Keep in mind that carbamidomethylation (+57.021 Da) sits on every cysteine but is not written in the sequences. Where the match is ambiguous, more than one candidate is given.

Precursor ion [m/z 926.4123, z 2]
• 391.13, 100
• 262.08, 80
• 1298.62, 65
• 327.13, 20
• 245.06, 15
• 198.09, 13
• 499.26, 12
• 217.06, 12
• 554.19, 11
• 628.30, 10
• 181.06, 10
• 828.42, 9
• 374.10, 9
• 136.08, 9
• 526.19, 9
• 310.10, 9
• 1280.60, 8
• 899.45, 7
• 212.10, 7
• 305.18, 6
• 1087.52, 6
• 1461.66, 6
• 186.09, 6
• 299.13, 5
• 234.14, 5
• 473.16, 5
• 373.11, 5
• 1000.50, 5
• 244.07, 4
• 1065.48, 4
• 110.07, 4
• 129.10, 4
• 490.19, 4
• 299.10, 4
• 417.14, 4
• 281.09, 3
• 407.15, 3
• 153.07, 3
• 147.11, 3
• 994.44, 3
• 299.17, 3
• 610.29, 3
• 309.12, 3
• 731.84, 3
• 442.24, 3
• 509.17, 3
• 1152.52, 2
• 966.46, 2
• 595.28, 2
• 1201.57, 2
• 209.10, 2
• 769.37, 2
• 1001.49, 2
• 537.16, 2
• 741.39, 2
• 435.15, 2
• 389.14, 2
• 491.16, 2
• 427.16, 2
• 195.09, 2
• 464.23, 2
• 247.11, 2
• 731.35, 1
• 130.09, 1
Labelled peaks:
147.11 y1
234.14 y2
305.18 y3
442.24 y4
499.26 y5
628.30 y6
741.39 y7
828.42 y8
899.45 y9
1000.50 y10
1087.52 y11
1201.57 y12
1298.62 y13
731.35 y14(2+)
262.08 b2
391.13 b3
554.19 b4
129.10 y1-H2O
130.09 y1-NH3
610.29 y6-H2O
198.09 b2-CH4SO
244.07 b2-H2O
245.06 b2-NH3
327.13 b3-CH4SO
373.11 b3-H2O
374.10 b3-NH3
490.19 b4-CH4SO
537.16 b4-NH3
526.19 a4
195.09 GH internal
209.10 HA internal
212.10 PN internal
299.13 PNS internal
389.14 NEY-H2O internal
407.15 NEY internal
110.07 immonium H
136.08 immonium Y
ID: M(+15.99)NEYPNSTASIEGHASK
Confidence: 99%
Mods: oxidation on M1 | Chemical formula: C76H118N22O30S | Precursor error: -0.2 ppm | Bonds covered: 15 of 16 | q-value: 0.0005 | Observed mass: 1850.810 Da | Stretches of unproven order: M1-N2

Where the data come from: Protein digestion was performed with trypsin. The instrument was Q Exactive. The peak lists were processed by MaxQuant, which moves fragments of known charge to their 1+ m/z.